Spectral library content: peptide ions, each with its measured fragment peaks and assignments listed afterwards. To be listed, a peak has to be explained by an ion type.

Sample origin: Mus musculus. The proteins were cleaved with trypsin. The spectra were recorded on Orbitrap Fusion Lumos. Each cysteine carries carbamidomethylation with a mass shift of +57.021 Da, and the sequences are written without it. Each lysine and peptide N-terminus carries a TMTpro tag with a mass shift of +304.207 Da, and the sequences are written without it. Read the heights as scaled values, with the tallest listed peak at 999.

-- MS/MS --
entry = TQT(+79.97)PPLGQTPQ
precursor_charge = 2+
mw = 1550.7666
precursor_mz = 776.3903
M/Z	int	annotation
147.076	268	y1
171.113	24	int(LG)
181.097	28	int(TP-H2O)
186.087	23	int(GQ)
199.107	44	int(TP)
226.118	26	y2-H2O
227.102	88	y2-NH3
244.129	963	y2
287.135	17	int(GQT)
305.214	69	intact tag
345.177	103	y3
365.218	21	int(PPLG)
406.262	95	b1
493.276	47	int(PPLGQ)
516.309	37	b2-H2O
534.320	175	b2
594.324	45	int(PPLGQT)
617.357	999	b3-H3PO4
714.409	156	b4-H3PO4
715.333	47	b3
811.465	23	b5-H3PO4
924.547	39	b6-H3PO4
925.547	43	b6-H3PO4 M+1
981.563	22	b7-H3PO4
1022.523	27	b6
1079.546	21	b7
1109.625	59	b8-H3PO4
1207.604	26	b8
Probability correct: 0.99

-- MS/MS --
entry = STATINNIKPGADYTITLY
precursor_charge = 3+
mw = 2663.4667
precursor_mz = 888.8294
M/Z	int	annotation
136.075	73	Y immonium
182.081	32	y1
187.144	181	int(TI-CO)
215.138	85	int(TI)
226.118	64	int(PGA)
295.165	29	y2
305.214	259	intact tag
341.145	192	int(PGAD)
392.246	52	b1
407.155	61	int(GADY)
493.293	51	b2
504.208	60	int(PGADY)
564.330	137	b3
605.256	47	int(PGADYT)
637.383	84	a4
647.367	104	b4-H2O
665.378	255	b4
760.453	38	b5-H2O
774.478	53	int(NNIK)
778.462	136	b5
892.505	123	b6
1006.547	206	b7
1119.633	187	b8
1233.677	53	b18-NH3(2+)
1523.937	175	a9
1534.908	135	b9-NH3
1551.932	999	b9
1892.069	89	b13
2156.177	49	b15
Probability correct: 0.99